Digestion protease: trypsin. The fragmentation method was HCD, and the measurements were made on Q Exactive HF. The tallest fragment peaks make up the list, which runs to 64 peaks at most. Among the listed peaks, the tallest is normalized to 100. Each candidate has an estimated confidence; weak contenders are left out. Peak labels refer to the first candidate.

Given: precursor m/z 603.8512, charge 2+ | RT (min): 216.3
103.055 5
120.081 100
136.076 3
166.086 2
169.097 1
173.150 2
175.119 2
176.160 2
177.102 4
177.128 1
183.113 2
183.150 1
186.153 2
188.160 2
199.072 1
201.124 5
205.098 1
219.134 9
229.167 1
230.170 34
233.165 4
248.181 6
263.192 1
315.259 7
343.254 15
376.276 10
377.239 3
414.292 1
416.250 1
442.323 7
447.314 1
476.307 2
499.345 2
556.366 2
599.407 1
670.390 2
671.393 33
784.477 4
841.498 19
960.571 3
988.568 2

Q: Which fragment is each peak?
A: F immonium 120.081, internal GF-28 177.102, y2-18 201.124, internal GF 205.098, y2 219.134, cleaved tag 230.170, a1 315.259, b1 343.254, b2 442.323, b3 499.345, b4 556.366, b5 671.393, b6 784.477, b7 841.498, a8 960.571, b8 988.568

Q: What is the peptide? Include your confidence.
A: [+229.1629]-IVGGDLGFLS, probability 99%

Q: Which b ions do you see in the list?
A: b1, b2, b3, b4, b5, b6, b7 and b8.

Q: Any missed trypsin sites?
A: No, none.

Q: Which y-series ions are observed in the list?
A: y2.

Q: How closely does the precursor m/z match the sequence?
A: The m/z should be 603.8502 in theory, so the error is +1.6 ppm.